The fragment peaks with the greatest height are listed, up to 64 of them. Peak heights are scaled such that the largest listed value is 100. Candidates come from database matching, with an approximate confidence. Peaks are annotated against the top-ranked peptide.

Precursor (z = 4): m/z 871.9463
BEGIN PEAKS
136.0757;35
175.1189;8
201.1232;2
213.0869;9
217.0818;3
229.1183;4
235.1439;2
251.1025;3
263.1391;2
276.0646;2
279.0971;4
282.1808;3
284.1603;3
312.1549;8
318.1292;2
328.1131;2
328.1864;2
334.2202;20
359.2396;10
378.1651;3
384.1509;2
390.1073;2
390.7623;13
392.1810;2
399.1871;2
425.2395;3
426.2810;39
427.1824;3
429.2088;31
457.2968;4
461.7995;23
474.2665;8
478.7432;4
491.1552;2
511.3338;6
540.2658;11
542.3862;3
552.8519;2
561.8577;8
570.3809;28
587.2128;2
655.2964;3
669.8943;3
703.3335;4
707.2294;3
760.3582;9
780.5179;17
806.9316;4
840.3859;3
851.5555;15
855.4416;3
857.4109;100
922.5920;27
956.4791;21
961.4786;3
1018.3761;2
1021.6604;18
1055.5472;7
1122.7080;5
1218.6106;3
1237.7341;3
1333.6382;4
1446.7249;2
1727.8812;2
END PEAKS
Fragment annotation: 175.1189 y1; 359.2396 y3; 474.2665 y4; 703.3335 y6; 760.3582 y7; 857.4109 y8; 429.2088 y8^2; 956.4791 y9; 478.7432 y9^2; 1055.5472 y10; 1218.6106 y11; 1333.6382 y12; 1446.7249 y13; 457.2968 b2; 570.3809 b3; 780.5179 b5; 851.5555 b6; 922.5920 b7; 1021.6604 b8; 1122.7080 b9; 1237.7341 b10; 1727.8812 b14; 840.3859 y8-17; 542.3862 a3; 201.1232 VT internal; 213.0869 DP internal; 217.0818 TD internal; 229.1183 ID internal; 235.1439 YV-28 internal; 251.1025 DY-28 internal; 263.1391 YV internal; 276.0646 C[Carbamidomethyl]D internal; 279.0971 DY internal; 282.1808 PIA internal; 312.1549 PDV internal; 318.1292 TDT internal; 328.1131 DPD internal; 328.1864 DVI internal; 378.1651 DYV internal; 384.1509 PGND internal; 390.1073 NC[Carbamidomethyl]D internal; 392.1810 IDY internal; 425.2395 PDVI internal; 427.1824 DPDV internal; 491.1552 DTNC[Carbamidomethyl] internal; 540.2658 PDVID internal; 136.0757 immonium Y
Proposed peptide: [TMT6plex]-LNIPIAAVTDTNC[Carbamidomethyl]DPDVIDYVVPGNDDAIR, 0.99
Molecular formula: C148[13C]4H243N38[15N]O52S
Protein's organism: Oceanidesulfovibrio marinus
Measured neutral mass: 3483.756 Da

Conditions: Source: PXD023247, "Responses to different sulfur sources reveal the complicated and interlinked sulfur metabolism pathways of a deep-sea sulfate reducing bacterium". The sample was prepared from Oceanidesulfovibrio marinus. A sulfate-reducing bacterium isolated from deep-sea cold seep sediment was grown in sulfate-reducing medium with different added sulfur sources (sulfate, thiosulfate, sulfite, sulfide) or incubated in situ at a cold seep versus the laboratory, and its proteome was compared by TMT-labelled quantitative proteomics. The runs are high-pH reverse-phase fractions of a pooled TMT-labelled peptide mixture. The sample: run type: fraction series; strain: CS1; material: cells. The protease here was trypsin. Fragmentation was carried out by HCD, with Q Exactive Plus as the instrument.